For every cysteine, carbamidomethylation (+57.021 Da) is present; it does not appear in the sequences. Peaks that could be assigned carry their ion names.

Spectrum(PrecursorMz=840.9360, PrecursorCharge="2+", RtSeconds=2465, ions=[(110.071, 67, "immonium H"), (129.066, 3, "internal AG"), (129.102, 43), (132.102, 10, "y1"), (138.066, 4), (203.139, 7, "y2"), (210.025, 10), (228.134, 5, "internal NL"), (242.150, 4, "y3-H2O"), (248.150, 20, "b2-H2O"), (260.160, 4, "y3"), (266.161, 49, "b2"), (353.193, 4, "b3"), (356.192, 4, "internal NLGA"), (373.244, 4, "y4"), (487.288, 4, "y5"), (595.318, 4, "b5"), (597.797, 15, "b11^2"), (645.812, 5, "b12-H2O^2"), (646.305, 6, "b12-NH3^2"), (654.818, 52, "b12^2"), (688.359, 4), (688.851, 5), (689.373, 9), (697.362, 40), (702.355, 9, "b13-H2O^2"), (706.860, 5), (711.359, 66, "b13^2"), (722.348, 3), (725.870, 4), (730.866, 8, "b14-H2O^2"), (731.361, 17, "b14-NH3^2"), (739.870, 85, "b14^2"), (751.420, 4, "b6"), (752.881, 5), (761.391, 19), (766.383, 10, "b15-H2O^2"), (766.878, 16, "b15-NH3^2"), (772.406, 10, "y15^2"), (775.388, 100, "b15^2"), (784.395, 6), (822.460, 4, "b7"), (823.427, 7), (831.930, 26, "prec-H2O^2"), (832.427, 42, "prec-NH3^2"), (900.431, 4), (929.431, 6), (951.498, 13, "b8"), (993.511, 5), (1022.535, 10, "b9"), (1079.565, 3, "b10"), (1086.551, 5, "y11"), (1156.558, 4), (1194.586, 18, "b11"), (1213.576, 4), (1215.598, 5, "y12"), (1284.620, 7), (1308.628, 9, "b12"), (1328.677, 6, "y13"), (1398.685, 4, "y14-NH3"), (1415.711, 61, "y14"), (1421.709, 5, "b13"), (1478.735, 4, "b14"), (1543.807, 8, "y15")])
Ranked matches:
1. HKSLERAEAGDNLGAL	high
Mass error: -1.0 ppm
Intensity explained: 81%
Protein's organism: Homo sapiens
Measured neutral mass: 1679.857 Da
Order taken from the database: none

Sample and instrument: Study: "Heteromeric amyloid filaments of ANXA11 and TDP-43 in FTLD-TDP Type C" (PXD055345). The specimen is from Homo sapiens. Sample details: material: prefrontal cortex, sarkosyl-insoluble filament extract; clinical group: FTLD-TDP type C; extract: sarkosyl-insoluble, chymotrypsin digest; fraction: 1. Peptides were generated by digestion with chymotrypsin. The instrument was Q Exactive Plus, and the fragmentation method was HCD.